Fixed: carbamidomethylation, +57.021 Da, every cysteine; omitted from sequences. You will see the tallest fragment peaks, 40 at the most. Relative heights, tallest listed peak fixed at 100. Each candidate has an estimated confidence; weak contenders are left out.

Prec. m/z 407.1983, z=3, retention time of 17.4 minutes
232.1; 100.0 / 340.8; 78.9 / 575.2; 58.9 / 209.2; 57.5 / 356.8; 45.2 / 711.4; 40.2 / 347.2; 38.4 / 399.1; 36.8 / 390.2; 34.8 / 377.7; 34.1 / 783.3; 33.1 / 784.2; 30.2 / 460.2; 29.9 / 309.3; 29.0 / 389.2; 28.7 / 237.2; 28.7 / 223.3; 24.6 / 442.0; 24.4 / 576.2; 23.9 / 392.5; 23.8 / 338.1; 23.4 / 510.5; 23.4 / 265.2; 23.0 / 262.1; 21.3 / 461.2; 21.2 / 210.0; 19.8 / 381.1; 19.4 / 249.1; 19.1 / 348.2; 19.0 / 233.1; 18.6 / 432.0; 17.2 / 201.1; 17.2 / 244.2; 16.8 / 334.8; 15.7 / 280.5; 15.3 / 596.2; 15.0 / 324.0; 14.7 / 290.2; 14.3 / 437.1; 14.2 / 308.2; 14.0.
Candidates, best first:
  AEHVAHDLDGR (0.99)
Modified residues: none | Elemental formula: C50H78N18O18 | Calculated mass: 1218.5741 Da | Error: -0.9 ppm | Cleavages seen: 7 of 10 | Protein match: Threonylcarbamoyl-AMP synthase (ywlC, P39153) | Protein positions: 161-171 | Taxon: Bacillus subtilis | Measured neutral mass: 1218.573 Da | Order not fixed by the main ion series: A1-E2, H6-D7, G10-R11
Identified fragments:
b(2) 201.1
y(2) 232.1
b(3) 338.1
y(9) 3+ 340.8
y(3) 347.2
y(6) 2+ 356.8
y(7) 2+ 392.5
b(4) or b(8) 2+ 437.1
y(4) 460.2
y(9) 2+ 510.5
y(5) or y(10) 2+ 575.2
y(7) 783.3

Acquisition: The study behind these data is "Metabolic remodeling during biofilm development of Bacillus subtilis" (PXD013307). The origin of the sample is Bacillus subtilis subsp. subtilis NCIB 3610 = ATCC 6051 = DSM 10. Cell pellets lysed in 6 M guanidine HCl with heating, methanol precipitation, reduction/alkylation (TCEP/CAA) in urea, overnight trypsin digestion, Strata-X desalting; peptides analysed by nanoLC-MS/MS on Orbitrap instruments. Cleaved with trypsin. Note that fragmentation was by HCD. MS2 resolution: low (0.5 m/z tolerance).